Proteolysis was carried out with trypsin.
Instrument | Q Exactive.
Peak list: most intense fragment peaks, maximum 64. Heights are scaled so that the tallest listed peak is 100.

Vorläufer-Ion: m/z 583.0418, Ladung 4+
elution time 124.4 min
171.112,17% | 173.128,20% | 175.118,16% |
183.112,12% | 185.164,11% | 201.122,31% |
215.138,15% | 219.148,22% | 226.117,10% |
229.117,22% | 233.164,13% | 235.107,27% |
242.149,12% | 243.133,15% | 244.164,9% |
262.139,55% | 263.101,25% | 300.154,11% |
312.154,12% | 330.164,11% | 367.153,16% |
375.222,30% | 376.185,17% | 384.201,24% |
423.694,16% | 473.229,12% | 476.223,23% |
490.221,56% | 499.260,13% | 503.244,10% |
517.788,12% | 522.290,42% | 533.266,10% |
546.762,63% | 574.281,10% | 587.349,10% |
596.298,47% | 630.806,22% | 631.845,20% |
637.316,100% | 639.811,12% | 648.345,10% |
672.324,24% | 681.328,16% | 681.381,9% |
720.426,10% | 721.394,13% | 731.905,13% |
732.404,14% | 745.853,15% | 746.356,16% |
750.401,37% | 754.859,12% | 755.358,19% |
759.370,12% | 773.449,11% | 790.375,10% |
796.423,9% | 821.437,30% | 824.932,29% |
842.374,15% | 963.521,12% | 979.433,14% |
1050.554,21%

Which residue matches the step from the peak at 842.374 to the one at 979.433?
Taking the difference yields 137.059, in agreement with histidine (H), residue mass 137.059.

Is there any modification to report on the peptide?
No reportable modification.

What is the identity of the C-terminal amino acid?
K, that is, lysine.

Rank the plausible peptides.
FVHSENQHLVSTEALDFLDK (confidence 99%)

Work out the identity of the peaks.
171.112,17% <?> | 173.128,20% <?> | 175.118,16% <?> |
183.112,12% <?> | 185.164,11% <?> | 201.122,31% <LD-CO internal> |
215.138,15% <?> | 219.148,22% <a2> | 226.117,10% <?> |
229.117,22% <LD internal> | 233.164,13% <?> | 235.107,27% <DF-CO internal> |
242.149,12% <?> | 243.133,15% <?> | 244.164,9% <?> |
262.139,55% <y2> | 263.101,25% <DF internal> | 300.154,11% <ALD internal> |
312.154,12% <?> | 330.164,11% <?> | 367.153,16% <?> |
375.222,30% <y3> | 376.185,17% <LDF internal> | 384.201,24% <b3> |
423.694,16% <?> | 473.229,12% <?> | 476.223,23% <?> |
490.221,56% <b8^2+> | 499.260,13% <?> | 503.244,10% <?> |
517.788,12% <?> | 522.290,42% <y4> | 533.266,10% <?> |
546.762,63% <b9^2+> | 574.281,10% <?> | 587.349,10% <?> |
596.298,47% <b10^2+> | 630.806,22% <b11-H2O^2+> | 631.845,20% <?> |
637.316,100% <y5> | 639.811,12% <b11^2+> | 648.345,10% <?> |
672.324,24% <?> | 681.328,16% <b12-H2O^2+> | 681.381,9% <?> |
720.426,10% <?> | 721.394,13% <?> | 731.905,13% <?> |
732.404,14% <?> | 745.853,15% <b13-H2O^2+> | 746.356,16% <b13-H2O^2+ isotope> |
750.401,37% <y6> | 754.859,12% <b13^2+> | 755.358,19% <b13^2+ isotope> |
759.370,12% <?> | 773.449,11% <?> | 790.375,10% <b14^2+> |
796.423,9% <?> | 821.437,30% <y7> | 824.932,29% <?> |
842.374,15% <b7> | 963.521,12% <?> | 979.433,14% <b8> |
1050.554,21% <?>

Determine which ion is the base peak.
m/z 637.316 is due to y5, that is, the last 5 residues (DFLDK), charge 1+.

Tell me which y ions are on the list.
y2, y3, y4, y5, y6 and y7.